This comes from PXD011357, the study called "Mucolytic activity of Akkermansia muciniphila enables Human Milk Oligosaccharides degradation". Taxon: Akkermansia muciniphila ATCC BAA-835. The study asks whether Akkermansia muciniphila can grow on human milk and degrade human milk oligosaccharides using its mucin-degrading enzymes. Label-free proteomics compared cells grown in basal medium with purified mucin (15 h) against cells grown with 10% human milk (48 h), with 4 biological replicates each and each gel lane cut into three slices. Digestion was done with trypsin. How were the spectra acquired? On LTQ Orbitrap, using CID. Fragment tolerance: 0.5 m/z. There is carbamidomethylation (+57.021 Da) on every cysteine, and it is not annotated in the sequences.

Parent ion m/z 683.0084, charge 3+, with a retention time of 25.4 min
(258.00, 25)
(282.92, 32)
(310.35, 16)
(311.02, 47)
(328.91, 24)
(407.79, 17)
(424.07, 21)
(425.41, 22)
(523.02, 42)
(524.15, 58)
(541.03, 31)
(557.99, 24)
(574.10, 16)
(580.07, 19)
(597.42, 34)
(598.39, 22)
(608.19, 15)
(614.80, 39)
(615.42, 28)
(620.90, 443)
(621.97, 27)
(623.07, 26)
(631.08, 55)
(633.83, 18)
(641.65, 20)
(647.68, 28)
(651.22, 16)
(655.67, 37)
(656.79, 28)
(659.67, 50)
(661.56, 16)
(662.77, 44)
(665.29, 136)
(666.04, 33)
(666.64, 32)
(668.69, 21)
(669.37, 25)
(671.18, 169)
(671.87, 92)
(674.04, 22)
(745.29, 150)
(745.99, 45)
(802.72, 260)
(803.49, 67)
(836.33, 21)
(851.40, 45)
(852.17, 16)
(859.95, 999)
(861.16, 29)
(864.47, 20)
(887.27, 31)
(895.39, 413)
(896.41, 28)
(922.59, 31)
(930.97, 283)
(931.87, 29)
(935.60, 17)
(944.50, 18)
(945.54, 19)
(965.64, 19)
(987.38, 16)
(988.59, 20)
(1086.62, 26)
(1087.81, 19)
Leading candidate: ADAANDQTTLAERAPFVEK
ID confidence: firm, 99%
Next best: n/a
PTMs: none | Chemical formula: C87H139N25O32 | Calculated monoisotopic mass: 2046.0018 Da | Error: +0.8 ppm | From protein: SSS sodium solute transporter superfamily (Amuc_0970, B2UQR7) | Position in protein: 505-523 | Taxon: Akkermansia muciniphila | Neutral mass: 2046.003 Da | Stretches of unproven order: A1-D2, Q7-T8, T9-K19
Peak labels:
631.08: y(11)++
745.29: y(13)++ +QT
802.72: y(14)++ +D
859.95: y(15)++ +N
895.39: y(16)++ +A
930.97: y(17)++ +A
620.90: y(17)+++
671.18: b(13)-NH3++